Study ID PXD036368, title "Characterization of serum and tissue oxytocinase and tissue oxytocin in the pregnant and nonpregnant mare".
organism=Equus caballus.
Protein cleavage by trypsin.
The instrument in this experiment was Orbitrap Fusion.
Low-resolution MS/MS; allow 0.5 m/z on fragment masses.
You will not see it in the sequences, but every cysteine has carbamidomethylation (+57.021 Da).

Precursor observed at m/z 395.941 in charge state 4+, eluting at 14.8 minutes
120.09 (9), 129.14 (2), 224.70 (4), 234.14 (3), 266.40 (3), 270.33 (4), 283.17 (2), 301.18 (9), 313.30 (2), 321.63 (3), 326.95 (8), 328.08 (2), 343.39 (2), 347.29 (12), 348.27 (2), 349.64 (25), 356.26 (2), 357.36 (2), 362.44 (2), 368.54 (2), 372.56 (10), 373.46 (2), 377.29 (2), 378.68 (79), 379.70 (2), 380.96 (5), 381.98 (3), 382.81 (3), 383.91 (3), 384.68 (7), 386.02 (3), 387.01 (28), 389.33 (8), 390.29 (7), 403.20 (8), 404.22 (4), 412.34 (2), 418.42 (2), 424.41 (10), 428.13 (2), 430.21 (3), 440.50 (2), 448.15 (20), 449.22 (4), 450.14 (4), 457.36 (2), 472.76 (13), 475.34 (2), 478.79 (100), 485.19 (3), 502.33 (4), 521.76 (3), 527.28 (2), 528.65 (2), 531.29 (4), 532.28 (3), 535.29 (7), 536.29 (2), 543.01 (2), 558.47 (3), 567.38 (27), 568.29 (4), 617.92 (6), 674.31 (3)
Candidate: FYHPEKEDGMLSK [0.99]
Modified residues: none
Theoretical neutral mass: 1579.7341 Da
Explained intensity: 58%
Backbone bonds with an ion: 6 of 12
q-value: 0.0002
Source protein: Complement C3 (C3, A0A9L0RG95)
Organism: Equus caballus
Fragment matches: y2 (234.14) | y3 (347.29) | y5 (535.29) | y10(2+) (567.38) | y10(3+) (378.68) | y11(3+) (424.41) | y12(3+) (478.79) | b3 (448.15) | b8(3+) (349.64) | a2 (283.17) | Imm-F (120.09) | b3 isotope (449.22) | y5 isotope (536.29)